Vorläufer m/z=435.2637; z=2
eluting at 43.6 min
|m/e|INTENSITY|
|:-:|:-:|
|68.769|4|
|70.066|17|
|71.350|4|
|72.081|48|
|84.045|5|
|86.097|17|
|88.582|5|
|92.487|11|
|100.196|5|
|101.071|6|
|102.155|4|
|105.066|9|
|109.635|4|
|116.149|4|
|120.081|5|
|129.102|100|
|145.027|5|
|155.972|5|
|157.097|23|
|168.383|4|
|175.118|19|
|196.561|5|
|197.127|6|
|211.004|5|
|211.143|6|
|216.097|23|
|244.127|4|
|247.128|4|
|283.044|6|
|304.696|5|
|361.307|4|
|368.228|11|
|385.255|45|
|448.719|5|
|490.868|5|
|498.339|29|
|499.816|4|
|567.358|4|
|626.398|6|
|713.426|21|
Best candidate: GVSQLPLR
ID confidence: confident, 99%
Runners-up: none close
Precursor error: -0.2 ppm
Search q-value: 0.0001
Protein match: Bifunctional purine biosynthesis protein ATIC (ATIC, A0A671X2J0)
Order taken from the database: G1-V2, P6-L7
Labelled peaks: 129.102 (a2), 72.081 (V immonium), 385.255 (y3), 498.339 (y4), 216.097 (int. SQ), 157.097 (b2), 713.426 (y6), 175.118 (y1), 86.097 (L/I immonium), 70.066 (P immonium), 368.228 (y3-NH3), 626.398 (y5), 101.071 (Q immonium), 211.143 (int. LP), 84.045 (Q-NH3 immonium), 244.127 (b3)

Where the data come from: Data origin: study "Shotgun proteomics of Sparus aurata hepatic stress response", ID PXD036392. Sample origin: Sparus aurata. Proteins were digested with trypsin. What were the spectra measured on? Q Exactive.